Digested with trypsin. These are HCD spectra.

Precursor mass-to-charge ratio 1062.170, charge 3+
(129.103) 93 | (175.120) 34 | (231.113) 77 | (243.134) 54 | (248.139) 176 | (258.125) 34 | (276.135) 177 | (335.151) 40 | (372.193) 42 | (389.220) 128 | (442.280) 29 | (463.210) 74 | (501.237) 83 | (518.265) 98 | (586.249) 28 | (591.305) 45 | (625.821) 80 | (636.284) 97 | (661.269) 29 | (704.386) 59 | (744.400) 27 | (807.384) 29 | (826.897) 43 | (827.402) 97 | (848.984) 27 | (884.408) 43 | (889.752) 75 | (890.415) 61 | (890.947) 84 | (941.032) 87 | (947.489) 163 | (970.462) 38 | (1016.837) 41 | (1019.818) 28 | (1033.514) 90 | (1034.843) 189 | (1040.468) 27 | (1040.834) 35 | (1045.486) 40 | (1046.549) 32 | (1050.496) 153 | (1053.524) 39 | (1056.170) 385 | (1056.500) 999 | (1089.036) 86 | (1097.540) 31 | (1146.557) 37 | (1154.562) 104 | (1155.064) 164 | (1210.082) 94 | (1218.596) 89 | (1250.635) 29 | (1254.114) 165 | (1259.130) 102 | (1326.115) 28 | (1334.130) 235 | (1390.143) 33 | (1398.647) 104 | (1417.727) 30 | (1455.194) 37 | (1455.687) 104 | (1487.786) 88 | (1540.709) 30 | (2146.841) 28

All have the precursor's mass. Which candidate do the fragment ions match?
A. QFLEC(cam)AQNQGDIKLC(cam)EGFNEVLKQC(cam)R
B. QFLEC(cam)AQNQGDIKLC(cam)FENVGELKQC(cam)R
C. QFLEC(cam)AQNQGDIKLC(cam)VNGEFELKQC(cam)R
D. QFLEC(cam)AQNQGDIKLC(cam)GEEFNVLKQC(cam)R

Answer: A, QFLEC(cam)AQNQGDIKLC(cam)EGFNEVLKQC(cam)R. Compare the matched b and y ions: 22 for A, 19 for B, 19 for C and 19 for D.

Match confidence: 0.99
Peak labels: y1 (175.120); internal LE (243.134); a2 (248.139); b2-H2O (258.125); b2 (276.135); y2 (335.151); b3-NH3 (372.193); b3 (389.220); y3 (463.210); b4-NH3 (501.237); b4 (518.265); y4 (591.305); y10²⁺ (625.821); b5-NH3 (661.269); y5 (704.386); y13²⁺ (826.897); y14²⁺ (890.947); y15²⁺ (947.489); y24³⁺ (970.462); y17²⁺ (1033.514); y8 (1046.549); precursor-H2O³⁺ (1056.170); precursor-NH3³⁺ (1056.500); y18-NH3²⁺ (1089.036); y18²⁺ (1097.540); y19²⁺ (1154.562); y19²⁺ M+1 (1155.064); y20-NH3²⁺ (1210.082); y20²⁺ (1218.596); y10 (1250.635); y21²⁺ (1254.114); y22²⁺ (1334.130); y23-NH3²⁺ (1390.143); y23²⁺ (1398.647); y24²⁺ (1455.194); y24²⁺ M+1 (1455.687)